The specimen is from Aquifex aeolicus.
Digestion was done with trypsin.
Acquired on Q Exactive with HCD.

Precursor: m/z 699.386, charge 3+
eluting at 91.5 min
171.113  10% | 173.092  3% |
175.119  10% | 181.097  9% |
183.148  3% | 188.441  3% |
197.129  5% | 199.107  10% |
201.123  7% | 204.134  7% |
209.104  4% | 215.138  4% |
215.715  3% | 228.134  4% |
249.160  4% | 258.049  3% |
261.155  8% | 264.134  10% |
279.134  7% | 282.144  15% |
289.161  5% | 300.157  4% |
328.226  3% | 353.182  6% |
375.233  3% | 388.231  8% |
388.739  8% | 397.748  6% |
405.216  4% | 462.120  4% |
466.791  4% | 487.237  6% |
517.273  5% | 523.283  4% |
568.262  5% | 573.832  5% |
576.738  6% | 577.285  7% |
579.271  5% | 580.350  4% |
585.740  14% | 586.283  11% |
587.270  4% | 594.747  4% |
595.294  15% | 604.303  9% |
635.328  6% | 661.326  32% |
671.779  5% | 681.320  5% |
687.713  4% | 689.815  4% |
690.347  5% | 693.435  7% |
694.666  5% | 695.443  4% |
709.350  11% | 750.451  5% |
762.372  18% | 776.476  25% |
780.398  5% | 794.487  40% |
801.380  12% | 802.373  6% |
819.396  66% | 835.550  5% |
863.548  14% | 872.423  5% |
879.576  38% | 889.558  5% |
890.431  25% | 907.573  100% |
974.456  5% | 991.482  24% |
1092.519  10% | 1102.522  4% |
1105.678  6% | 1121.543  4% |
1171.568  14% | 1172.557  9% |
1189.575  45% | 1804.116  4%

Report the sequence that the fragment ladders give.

The precursor m/z of 699.386 at charge 3+ translates to a neutral mass of 2095.136 Da.

y series, read from the C-terminus, beginning at water plus a proton (19.018):
y1 175.119: +156.101 = R
y2 289.161: +114.042 = N
y3 388.231: +99.070 = V
y4 517.273: +129.042 = E
y5 604.303: +87.030 = S
y6 661.326: +57.023 = G
y7 762.372: +101.046 = T
y8 819.396: +57.024 = G
y9 890.431: +71.035 = A
y10 991.482: +101.051 = T
y11 1092.519: +101.037 = T
y12 1189.575: +97.056 = P
Last y ion to whole peptide (MH+): 906.57 = a gap, left open

The b series is read from the N-terminus and starts from a proton (1.007):
b2 228.134: +227.127 = a gap that may be A + R, or L/I + N, or Q + V (this step gives no order)
b? 580.350: +352.216 = a gap, left open
b? 693.435: +113.085 = L/I
b? 794.487: +101.052 = T
b? 907.573: +113.086 = L/I
b? 1105.678: +198.105 = a gap that may be P + T (this step gives no order)

From these steps alone: [gap 227.127][gap 352.216]LTLPTTAGTGSEVNR. Leu and Ile weigh the same, so both are written L.

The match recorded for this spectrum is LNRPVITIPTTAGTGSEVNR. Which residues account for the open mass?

The gap of 227.127 is LN, calculated 227.127.
The gap of 352.216 is RPV, calculated 352.222.
The whole peptide comes to 2095.139 Da, against 2095.136 measured.

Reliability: firm
Peak labels: 907.57 (b(8)), 819.40 (y(8)), 1189.58 (y(12)), 794.49 (b(7)), 879.58 (a(8)), 661.33 (y(6)), 776.48 (b(7)-H2O), 890.43 (y(9)), 991.48 (y(10)), 762.37 (y(7)), 595.29 (y(12)++), 282.14 (internal PTT-H2O), 1171.57 (y(12)-H2O), 801.38 (y(8)-H2O), 586.28 (y(12)-H2O++), 171.11 (internal PT-CO), 199.11 (internal PT), 175.12 (y(1)), 1092.52 (y(11)), 604.30 (y(5)), 181.10 (internal PT-H2O), 1172.56 (y(12)-NH3), 388.23 (y(3)), 388.74 (b(7)-H2O++), 693.44 (b(6)), 397.75 (b(7)++), 1105.68 (b(10)), 487.24 (y(10)-H2O++), 802.37 (y(8)-NH3), 872.42 (y(9)-H2O), 197.13 (internal PV), 289.16 (y(2)), 517.27 (y(4)), 889.56 (b(8)-H2O), 974.46 (y(10)-NH3), 228.13 (b(2)), 215.14 (internal IT), 300.16 (internal PTT), 580.35 (b(5)), 173.09 (internal TA)